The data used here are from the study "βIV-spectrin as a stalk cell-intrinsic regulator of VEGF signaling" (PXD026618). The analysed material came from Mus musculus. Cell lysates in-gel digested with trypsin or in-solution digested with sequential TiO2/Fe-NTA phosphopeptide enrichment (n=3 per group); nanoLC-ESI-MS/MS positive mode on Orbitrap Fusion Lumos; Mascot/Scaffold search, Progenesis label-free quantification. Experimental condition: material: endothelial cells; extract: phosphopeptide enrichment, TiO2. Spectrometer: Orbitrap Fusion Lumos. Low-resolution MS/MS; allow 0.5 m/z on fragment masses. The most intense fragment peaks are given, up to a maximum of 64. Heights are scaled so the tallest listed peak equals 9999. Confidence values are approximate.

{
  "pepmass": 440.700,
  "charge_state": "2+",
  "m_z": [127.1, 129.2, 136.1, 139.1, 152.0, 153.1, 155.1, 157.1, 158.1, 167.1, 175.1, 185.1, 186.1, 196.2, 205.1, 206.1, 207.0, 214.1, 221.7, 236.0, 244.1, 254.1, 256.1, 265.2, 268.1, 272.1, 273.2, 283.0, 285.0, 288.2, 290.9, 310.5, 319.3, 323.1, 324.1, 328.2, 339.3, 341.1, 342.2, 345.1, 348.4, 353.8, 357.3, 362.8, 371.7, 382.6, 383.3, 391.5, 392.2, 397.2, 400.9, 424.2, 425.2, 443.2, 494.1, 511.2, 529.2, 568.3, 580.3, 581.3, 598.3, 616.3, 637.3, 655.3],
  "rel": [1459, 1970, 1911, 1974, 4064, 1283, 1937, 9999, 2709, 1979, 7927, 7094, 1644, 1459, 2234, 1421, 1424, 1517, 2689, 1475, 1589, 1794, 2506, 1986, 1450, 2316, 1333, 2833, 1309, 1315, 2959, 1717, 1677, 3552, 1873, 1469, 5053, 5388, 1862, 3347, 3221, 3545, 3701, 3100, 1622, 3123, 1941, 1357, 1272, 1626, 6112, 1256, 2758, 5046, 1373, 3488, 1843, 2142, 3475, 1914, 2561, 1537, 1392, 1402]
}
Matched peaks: {"175.1": "y1", "254.1": "b3", "157.1": "y1-18", "529.2": "y5-98", "323.1": "b4-98"}
Proposed sequence: VPGS[Phospho]PTSR (likely); alternatively VPGSPT[Phospho]SR (long shot); alternatively VPGSPTS[Phospho]R (long shot)
Positional isomers that this scan does not fully resolve.
Precursor neutral mass: 879.385 Da